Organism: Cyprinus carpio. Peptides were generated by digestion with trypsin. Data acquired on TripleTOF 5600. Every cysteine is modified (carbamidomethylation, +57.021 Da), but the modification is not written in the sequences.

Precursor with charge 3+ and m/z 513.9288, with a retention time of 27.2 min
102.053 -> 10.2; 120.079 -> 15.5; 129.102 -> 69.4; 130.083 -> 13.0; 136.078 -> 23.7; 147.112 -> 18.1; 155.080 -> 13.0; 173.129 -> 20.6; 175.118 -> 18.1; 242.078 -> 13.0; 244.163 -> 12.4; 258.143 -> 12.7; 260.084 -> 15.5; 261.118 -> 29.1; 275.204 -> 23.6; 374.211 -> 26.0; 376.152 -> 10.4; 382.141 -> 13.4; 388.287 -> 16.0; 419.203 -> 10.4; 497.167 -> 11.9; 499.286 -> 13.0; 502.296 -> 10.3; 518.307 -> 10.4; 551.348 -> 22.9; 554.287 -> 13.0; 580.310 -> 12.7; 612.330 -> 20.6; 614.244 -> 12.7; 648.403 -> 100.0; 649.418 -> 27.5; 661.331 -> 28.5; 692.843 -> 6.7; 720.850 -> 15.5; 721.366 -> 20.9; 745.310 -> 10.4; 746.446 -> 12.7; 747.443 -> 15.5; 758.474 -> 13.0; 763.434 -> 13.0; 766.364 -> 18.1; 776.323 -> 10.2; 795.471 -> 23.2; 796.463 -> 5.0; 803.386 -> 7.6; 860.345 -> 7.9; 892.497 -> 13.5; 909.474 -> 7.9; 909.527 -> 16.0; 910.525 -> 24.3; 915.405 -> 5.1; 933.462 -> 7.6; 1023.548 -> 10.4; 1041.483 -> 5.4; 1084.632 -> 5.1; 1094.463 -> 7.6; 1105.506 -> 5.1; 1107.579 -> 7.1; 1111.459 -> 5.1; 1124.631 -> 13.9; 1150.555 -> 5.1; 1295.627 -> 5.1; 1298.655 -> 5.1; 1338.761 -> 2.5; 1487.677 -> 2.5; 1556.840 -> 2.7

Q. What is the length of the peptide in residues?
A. Length: 14 residues.

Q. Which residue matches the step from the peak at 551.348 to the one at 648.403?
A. The gap amounts to 97.055; the matching residue is proline (P) at residue mass 97.053.

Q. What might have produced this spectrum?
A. VGSGDTNNFPYLKK (99%)

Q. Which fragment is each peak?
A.
147.112 → y1 +K
275.204 → y2 +K
388.287 → y3 +L
551.348 → y4 +Y
648.403 → y5 +P
795.471 → y6 +F
909.527 → y7 +N
1023.548 → y8 +N
1124.631 → y9 +T
720.850 → y13^2
745.310 → b8
130.083 → y1-17
892.497 → y7-17
1107.579 → y9-17
554.287 → y9-17^2
614.244 → b7-17
129.102 → a2
242.078 → internal SGD-18
260.084 → internal SGD
502.296 → internal PYLK
120.079 → imm F
136.078 → imm Y

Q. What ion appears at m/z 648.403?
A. The peak at m/z 648.403 is assigned to y5, which represents the last 5 residues (PYLKK), charge 1+.

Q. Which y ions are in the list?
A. y1, y2, y3, y4, y5, y6, y7, y8, y9 and y13.

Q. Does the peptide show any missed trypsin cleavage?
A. The chain stayed uncut after K13, which makes 1.